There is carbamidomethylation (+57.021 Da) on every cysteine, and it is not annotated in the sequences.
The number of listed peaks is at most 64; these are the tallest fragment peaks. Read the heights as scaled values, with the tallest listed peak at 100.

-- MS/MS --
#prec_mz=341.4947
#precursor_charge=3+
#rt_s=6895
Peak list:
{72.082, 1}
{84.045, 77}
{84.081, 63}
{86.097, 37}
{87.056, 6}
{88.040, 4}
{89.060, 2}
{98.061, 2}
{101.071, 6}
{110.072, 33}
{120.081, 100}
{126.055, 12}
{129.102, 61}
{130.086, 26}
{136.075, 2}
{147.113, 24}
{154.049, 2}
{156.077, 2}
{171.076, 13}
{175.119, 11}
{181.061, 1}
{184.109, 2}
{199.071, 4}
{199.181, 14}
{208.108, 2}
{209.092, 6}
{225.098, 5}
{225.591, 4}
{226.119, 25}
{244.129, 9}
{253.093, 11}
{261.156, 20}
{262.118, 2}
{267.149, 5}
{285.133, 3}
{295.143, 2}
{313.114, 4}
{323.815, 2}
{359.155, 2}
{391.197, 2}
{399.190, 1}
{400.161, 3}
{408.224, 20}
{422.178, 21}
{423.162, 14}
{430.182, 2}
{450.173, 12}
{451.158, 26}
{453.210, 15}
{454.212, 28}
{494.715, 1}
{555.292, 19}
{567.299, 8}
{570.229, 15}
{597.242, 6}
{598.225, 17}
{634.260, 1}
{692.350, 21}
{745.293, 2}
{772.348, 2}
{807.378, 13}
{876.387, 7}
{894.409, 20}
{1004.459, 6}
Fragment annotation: {"147.113": "y_1", "261.156": "y_2", "408.224": "y_3", "555.292": "y_4", "692.350": "y_5", "807.378": "y_6", "894.409": "y_7", "129.102": "y_1-H2O", "130.086": "y_1-NH3", "244.129": "y_2-NH3", "391.197": "y_3-NH3", "199.071": "b_2-NH3", "313.114": "b_3-H2O", "450.173": "b_4-H2O", "451.158": "b_4-NH3", "225.591": "b_4-H2O^2+", "597.242": "b_5-H2O", "598.225": "b_5-NH3", "745.293": "b_6-NH3", "101.071": "a_1", "225.098": "int DH-CO", "253.093": "int DH", "262.118": "int FN", "267.149": "int FF-CO", "285.133": "int HF", "295.143": "int FF", "400.161": "int DHF", "84.045": "imm Q-NH3", "84.081": "imm K-NH3", "87.056": "imm N", "88.040": "imm D", "110.072": "imm H", "120.081": "imm F"}
Suggested sequence: QSDHFFNK, probability 0.99
Elemental formula: C46H63N13O14 | Calculated monoisotopic mass: 1021.4617 Da | Bonds covered: 7 of 7 | Precursor neutral mass: 1021.462 Da

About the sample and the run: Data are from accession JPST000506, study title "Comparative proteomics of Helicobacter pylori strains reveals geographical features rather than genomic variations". For digestion, trypsin was used.